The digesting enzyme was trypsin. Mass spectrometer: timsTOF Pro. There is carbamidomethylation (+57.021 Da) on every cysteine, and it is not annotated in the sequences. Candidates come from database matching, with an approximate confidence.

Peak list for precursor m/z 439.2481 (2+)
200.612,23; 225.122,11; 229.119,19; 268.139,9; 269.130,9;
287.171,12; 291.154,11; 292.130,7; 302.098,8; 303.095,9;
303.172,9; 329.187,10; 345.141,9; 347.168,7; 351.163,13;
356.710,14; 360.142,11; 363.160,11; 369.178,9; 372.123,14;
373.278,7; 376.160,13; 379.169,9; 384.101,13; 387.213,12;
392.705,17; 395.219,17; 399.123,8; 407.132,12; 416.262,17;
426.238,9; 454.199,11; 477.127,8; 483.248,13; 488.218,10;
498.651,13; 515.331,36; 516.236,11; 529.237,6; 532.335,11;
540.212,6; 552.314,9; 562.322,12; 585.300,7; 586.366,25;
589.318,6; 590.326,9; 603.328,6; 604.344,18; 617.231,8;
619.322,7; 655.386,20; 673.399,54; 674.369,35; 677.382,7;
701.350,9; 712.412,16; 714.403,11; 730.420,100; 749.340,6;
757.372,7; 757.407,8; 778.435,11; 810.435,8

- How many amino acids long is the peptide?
  Residue count: 8.

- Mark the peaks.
  292.130 [b3] | 303.172 [y2] | 356.710 [y7-H2O++] | 363.160 [b4] | 416.262 [y3] | 515.331 [y4] | 586.366 [y5] | 655.386 [y6-H2O] | 673.399 [y6] | 712.412 [y7-H2O] | 730.420 [y7]

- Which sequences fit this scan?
  FGSAVLQR
ID confidence: 0.99
Other possibilities: none in contention

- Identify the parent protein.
  histidine kinase (BruAb1_1642, Q57BM2), residues 296 to 303.

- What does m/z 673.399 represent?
  You are looking at y6 at m/z 673.399, which corresponds to the last 6 residues (SAVLQR), charge 1+.

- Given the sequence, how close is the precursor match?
  The calculated value is m/z 439.2482, and the resulting error is -0.1 ppm.